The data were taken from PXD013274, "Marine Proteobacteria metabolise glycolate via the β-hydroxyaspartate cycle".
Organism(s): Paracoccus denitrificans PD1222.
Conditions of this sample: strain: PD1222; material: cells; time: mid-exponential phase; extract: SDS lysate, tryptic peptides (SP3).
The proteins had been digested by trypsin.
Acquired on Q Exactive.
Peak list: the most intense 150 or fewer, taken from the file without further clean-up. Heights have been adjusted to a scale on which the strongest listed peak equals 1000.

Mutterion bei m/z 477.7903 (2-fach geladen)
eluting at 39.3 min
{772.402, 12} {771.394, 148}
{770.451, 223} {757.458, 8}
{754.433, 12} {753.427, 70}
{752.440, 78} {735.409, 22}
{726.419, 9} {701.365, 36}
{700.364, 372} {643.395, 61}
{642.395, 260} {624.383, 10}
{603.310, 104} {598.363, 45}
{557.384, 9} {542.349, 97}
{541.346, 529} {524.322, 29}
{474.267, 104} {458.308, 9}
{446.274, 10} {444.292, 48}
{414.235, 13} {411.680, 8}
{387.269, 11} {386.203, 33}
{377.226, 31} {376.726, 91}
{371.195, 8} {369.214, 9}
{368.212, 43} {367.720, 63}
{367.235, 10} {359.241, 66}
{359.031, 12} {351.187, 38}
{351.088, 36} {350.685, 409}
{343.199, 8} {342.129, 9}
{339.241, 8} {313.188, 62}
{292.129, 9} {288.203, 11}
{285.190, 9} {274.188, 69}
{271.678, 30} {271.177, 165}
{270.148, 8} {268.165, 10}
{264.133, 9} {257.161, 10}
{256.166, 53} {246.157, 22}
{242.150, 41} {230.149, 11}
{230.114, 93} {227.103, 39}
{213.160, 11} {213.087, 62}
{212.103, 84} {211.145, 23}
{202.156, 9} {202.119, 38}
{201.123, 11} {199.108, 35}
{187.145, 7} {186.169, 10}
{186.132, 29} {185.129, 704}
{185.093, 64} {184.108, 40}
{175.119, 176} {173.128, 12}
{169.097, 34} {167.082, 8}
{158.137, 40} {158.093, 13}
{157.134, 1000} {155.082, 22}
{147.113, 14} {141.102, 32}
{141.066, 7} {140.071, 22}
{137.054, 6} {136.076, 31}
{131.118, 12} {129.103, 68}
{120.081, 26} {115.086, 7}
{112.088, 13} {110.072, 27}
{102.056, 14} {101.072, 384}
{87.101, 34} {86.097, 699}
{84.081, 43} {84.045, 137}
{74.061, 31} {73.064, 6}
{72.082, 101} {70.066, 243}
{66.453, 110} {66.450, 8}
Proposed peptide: ALQTPGIVR
Reliability: 0.99
Formula: C42H75N13O12
Calculated mass: 953.5658 Da
Mass error: +0.2 ppm
Bonds covered: 7 of 8
Protein match: DNA-3-methyladenine glycosylase I (Pden_2024, A1B3M2)
Organism: Paracoccus denitrificans
Measured neutral mass: 953.566 Da
Residues the ladder does not order: A1-L2
Matched peaks: 70.07: imm. P, 72.08: imm. V, 74.06: imm. T, 84.05: imm. Q-NH3, 86.10: imm. L/I, 87.10: imm. L/I 13C, 101.07: imm. Q, 112.09: imm. R-NH3, 155.08: internal PG, 157.13: a2, 158.09: y1-NH3, 158.14: a2 13C, 175.12: y1, 185.13: b2, 186.13: b2 13C, 199.11: internal TP, 202.12: internal QT-CO, 212.10: internal QT-H2O, 213.16: internal IV, 230.11: internal QT, 242.15: internal LQ, 257.16: y2-NH3, 268.17: internal PGI, 271.18: y5^2, 271.68: y5^2 13C, 274.19: y2, 285.19: a3, 313.19: b3, 343.20: internal LQT, 367.24: internal PGIV, 369.21: internal TPGI, 376.73: y7-H2O^2, 377.23: y7-H2O^2 13C, 387.27: y3, 414.24: b4, 444.29: y4, 524.32: y5-NH3, 541.35: y5, 542.35: y5 13C, 624.38: y6-H2O, 642.40: y6, 643.40: y6 13C, 752.44: y7-H2O, 753.43: y7-NH3, 754.43: y7-NH3 13C, 770.45: y7